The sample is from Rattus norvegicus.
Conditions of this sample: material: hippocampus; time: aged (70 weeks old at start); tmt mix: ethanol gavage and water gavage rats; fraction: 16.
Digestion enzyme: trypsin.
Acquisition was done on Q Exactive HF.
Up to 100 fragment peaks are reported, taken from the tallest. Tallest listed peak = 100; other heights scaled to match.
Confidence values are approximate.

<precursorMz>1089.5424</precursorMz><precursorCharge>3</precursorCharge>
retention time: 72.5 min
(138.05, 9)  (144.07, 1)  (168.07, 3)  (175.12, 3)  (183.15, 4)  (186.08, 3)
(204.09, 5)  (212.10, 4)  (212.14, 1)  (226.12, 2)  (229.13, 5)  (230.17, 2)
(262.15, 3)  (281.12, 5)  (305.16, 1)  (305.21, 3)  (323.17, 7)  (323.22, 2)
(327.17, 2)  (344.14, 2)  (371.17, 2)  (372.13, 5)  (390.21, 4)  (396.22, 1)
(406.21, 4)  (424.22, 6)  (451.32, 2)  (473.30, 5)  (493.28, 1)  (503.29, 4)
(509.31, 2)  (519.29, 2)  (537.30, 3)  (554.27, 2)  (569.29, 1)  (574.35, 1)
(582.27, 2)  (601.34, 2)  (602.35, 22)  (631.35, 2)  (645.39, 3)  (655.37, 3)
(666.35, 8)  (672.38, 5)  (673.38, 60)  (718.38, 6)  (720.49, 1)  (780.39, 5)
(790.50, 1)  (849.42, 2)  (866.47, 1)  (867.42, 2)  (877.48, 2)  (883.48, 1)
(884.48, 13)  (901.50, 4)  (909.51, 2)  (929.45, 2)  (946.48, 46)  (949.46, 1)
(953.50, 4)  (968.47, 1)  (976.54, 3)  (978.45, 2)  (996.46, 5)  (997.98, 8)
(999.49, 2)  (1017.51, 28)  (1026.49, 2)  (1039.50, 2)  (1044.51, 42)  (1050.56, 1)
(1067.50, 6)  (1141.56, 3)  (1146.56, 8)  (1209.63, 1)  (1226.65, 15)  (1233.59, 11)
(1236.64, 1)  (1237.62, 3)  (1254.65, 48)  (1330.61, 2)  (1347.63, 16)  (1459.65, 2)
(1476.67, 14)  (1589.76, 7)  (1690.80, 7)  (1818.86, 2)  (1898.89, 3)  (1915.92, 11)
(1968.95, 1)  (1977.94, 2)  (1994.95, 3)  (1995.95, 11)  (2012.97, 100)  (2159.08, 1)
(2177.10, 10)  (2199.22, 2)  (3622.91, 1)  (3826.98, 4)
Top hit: (tmtpro)-PAEAPNC(cam)PLPPQTLENSEAPMSQLQSR [99%]
Mods: a TMTpro tag on the N-terminus and carbamidomethylation on C7; Calculated monoisotopic mass: 3265.6032 Da; Mass error: +0.7 ppm; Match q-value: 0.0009; Measured neutral mass: 3265.605 Da; Order not fixed by the main ion series: P1-A2, P5-N6
Matched peaks: y(1) (175.12), int. PN (212.10), int. PQ (226.12), y(2) (262.15), cleaved tag (305.21), int. PPQ (323.17), int. PQT (327.17), int. C(cam)PL (371.17), int. PNC(cam) (372.13), y(3) (390.21), int. PPQT (424.22), b(2) (473.30), y(4) (503.29), int. PPQTL (537.30), int. PQTLE (569.29), a(3) (574.35), int. PNC(cam)PL (582.27), b(3) (602.35), y(5) (631.35), a(4) (645.39), b(4)-18 (655.37), int. PPQTLE (666.35), b(4) (673.38), y(6) (718.38), y(7) (849.42), b(6)-18 (866.47), b(6) (884.48), y(8)-17 (929.45), y(8) (946.48), y(17)-18(2+) (949.46), y(18)-18(2+) (997.98), y(9) (1017.51), b(7)-18 (1026.49), b(7) (1044.51), b(8) (1141.56), y(10) (1146.56), a(9) (1226.65), y(11) (1233.59), b(9)-18 (1236.64), b(9)-17 (1237.62), b(9) (1254.65), y(12)-17 (1330.61), y(12) (1347.63), y(13)-17 (1459.65), y(13) (1476.67), y(14) (1589.76), y(15) (1690.80), y(16) (1818.86), y(17)-17 (1898.89), y(17) (1915.92), y(18)-18 (1994.95), y(18)-17 (1995.95), y(18) (2012.97)